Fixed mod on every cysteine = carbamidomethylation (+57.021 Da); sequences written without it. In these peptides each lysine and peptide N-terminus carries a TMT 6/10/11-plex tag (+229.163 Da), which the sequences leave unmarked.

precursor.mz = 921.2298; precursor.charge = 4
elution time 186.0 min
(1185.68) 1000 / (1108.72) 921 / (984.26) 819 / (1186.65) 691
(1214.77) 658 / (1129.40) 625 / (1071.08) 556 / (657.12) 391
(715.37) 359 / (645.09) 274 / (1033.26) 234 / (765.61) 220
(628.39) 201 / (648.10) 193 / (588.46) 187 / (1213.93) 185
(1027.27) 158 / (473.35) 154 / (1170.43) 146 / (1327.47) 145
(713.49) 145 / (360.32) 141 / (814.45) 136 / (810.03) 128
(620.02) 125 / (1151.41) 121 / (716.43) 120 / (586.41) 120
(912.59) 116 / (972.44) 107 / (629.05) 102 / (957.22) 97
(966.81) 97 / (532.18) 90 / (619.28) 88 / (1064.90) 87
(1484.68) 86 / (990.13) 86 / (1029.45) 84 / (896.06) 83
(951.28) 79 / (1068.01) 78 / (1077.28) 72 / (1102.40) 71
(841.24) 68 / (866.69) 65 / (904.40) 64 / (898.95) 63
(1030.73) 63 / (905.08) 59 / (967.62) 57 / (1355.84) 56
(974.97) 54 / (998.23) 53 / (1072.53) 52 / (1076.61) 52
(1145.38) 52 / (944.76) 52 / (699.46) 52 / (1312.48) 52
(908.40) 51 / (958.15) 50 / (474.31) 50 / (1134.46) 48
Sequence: VSPSVSEFLLQLDSCHLDLGPEGGTVELIQGR, 0.90
Molecular formula: C158[13C]4H262N41[15N]O53S; Calculated monoisotopic mass: 3680.8923 Da; Cleavages seen: 14 of 31; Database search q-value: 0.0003; Protein: Endoglin (ENG, P17813); Neutral mass: 3680.890 Da; Order not fixed by the main ion series: V1-V5, S6-L9, L10-L12, D13-C15, H16-D18, P21-E22, G24-T25, Q30-R32
Explained peaks: 360.32 is y3 +QGR | 473.35 is y4 +I | 586.41 is y5 +L | 715.37 is y6 +E | 814.45 is y7 +V | 972.44 is y9 +GT | 1029.45 is y10 +G | 628.39 is y12++ +PE | 657.12 is y13++ +G | 713.49 is y14++ +L | 896.06 is y17++ +HLD | 1077.28 is y20++ +DSC | 699.46 is b5 | 588.46 is b9++ | 765.61 is b12++ +LQL | 1129.40 is b18++ | 1185.68 is b19++ +L | 1327.47 is b22++ +GPE | 1355.84 is b23++ +G | 1484.68 is b26++ +GTV | 1068.01 is y20-H2O++ | 645.09 is b10++ or y18-H2O+++ | 474.31 is y4 M+1 | 716.43 is y6 M+1

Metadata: In terms of species, the sample is from Homo sapiens. The sample: extract: streptavidin enrichment of proximity-biotinylated plasma membrane proteins. The enzyme used for digestion was trypsin. MS2 spectra: CID, acquired on Orbitrap Fusion Lumos. Low-resolution MS/MS; allow 0.5 m/z on fragment masses.